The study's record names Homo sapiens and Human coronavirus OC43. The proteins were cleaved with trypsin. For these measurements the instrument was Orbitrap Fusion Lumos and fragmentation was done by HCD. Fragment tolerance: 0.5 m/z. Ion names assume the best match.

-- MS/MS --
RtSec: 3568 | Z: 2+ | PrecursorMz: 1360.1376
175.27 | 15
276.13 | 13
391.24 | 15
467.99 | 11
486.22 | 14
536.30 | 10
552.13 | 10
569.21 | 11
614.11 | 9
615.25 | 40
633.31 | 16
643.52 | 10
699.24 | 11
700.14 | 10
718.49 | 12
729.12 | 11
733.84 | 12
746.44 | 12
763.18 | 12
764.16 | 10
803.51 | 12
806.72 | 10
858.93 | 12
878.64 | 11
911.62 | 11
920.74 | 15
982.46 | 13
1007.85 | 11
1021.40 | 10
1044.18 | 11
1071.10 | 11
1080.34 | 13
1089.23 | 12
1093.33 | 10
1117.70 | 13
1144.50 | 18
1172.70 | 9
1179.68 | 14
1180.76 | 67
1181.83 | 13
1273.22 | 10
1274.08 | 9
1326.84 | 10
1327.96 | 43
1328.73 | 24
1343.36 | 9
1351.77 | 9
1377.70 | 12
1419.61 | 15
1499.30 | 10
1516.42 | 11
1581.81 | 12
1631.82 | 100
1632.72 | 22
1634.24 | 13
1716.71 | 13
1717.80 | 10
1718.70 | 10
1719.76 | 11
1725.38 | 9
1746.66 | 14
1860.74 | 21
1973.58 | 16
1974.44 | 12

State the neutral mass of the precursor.
Taking the proton mass 1.00728 off the m/z and then multiplying by 2 gives 2718.261 Da.

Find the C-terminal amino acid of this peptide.
Residue: arginine (R).

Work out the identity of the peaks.
175.27 y1, 276.13 y2, 536.30 y4, 763.18 y6, 878.64 y7, 1144.50 y9, 1419.61 y11, 1631.82 y13, 1746.66 y14, 1860.74 y15, 1044.18 y17++, 1117.70 y18++, 486.22 b4, 633.31 b5, 1273.22 b21++, 467.99 b4-H2O, 615.25 b5-H2O, 729.12 b6-NH3, 746.44 b6 or y6-NH3, 1632.72 y13 isotope

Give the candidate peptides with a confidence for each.
EIENM[Oxidation]ILNDPDFQHEDLNFLTR
Chance of being right: 99%
Not ruled out: none close

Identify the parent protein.
Peroxisomal acyl-coenzyme A oxidase 1 (ACOX1, Q15067, Homo sapiens), residues 35 to 56.

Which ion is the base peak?
The identity of the m/z 1631.82 peak is y13: the last 13 residues (PDFQHEDLNFLTR), charge 1+.